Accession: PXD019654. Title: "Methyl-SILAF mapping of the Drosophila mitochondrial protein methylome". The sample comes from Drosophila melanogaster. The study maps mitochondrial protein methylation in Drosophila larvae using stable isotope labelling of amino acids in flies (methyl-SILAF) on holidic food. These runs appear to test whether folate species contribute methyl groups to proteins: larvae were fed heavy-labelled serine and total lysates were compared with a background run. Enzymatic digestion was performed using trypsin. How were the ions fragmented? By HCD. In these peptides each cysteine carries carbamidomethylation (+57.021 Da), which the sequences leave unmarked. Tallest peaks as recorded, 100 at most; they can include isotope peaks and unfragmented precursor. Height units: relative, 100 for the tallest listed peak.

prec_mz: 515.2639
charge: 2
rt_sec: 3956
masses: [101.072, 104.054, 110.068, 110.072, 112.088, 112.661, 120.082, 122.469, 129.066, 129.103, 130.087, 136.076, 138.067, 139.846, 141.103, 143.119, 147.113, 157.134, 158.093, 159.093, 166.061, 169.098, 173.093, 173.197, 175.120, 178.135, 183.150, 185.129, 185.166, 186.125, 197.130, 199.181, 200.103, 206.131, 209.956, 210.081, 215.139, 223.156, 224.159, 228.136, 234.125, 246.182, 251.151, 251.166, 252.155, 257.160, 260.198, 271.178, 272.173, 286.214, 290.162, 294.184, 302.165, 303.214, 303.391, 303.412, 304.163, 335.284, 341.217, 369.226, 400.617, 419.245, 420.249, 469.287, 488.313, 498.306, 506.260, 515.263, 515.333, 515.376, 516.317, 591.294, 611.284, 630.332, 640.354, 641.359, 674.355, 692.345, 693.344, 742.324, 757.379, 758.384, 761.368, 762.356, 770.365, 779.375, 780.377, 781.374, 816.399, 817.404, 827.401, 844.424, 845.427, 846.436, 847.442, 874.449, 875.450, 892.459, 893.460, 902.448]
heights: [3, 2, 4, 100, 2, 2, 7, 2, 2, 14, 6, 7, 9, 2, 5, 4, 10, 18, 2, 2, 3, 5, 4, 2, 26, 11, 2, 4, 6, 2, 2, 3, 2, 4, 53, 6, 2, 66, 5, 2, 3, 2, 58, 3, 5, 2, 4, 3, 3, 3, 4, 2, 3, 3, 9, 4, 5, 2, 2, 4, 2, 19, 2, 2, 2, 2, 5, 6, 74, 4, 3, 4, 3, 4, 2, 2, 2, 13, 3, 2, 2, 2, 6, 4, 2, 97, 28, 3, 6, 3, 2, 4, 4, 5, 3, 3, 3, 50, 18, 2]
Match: HLSTGDMLR
How sure: secure, 99%
Next best: none found
PTMs: none
Molecular formula: C42H72N14O14S
Calculated monoisotopic mass: 1028.5073 Da
Precursor error: +5.8 ppm
From protein: Adenylate kinase 2 (Ak2, Q9U915)
Species: Drosophila melanogaster
Specificity: one end was not made by the enzyme
Labelled peaks: 110.072 immonium H, 779.375 y7, 223.156 a2, 251.151 b2, 892.459 y8, 780.377 y7 isotope, 175.120 y1, 419.245 y3, 893.460 y8 isotope, 692.345 y6, 761.368 y7-18, 515.263 precursor^2, 224.159 a2 isotope, 506.260 precursor-18^2, 252.155 b2 isotope, 591.294 y5, 271.178 y2-17, 611.284 b6, 693.344 y6 isotope, 874.449 y8-18, 875.450 y8-18 isotope, 781.374 y7 2nd isotope, 158.093 y1-17, 112.088 immonium R-17, 742.324 b7, 104.054 immonium M, 420.249 y3 isotope